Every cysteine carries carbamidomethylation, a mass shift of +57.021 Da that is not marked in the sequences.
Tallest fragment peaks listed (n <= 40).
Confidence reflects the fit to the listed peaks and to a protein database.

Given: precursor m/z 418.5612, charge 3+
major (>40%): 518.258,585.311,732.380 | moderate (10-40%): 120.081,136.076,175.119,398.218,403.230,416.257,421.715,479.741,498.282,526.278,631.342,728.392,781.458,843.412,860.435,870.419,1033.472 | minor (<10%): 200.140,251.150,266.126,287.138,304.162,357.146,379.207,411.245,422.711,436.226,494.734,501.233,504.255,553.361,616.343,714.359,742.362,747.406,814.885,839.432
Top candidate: FLHQPLDVER
How sure: 99%
Other contenders: none
PTMs: none
Calculated mass: 1252.6564 Da
Matched intensity: 41%
Neutral mass: 1252.662 Da
Order not shown by the fragments: F1-H3
Assignments: [(518.258, "y4"), (403.230, "y3"), (728.392, "y6"), (526.278, "b4"), (398.218, "b3"), (498.282, "a4"), (175.119, "y1"), (631.342, "y5"), (120.081, "imm(F)"), (287.138, "y2-NH3"), (304.162, "y2"), (501.233, "y4-NH3"), (839.432, "y7-NH3"), (379.207, "int. LHQ")]

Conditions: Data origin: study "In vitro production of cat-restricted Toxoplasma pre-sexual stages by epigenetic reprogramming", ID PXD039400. The study covers Homo sapiens and Toxoplasma gondii RH. Sample conditions: strain: RH AP2XII-1 mAID / AP2XI-2 mAID; material: infected human foreskin fibroblast cells; genotype: AP2XII-1 and AP2XI-2 conditional double knockdown (auxin-inducible degron); treatment: indole-3-acetic acid (AP2 depletion); time: 48 h; medium: DMEM with 10% fetal bovine serum. The digesting enzyme was trypsin. Spectrometer: Q Exactive HF.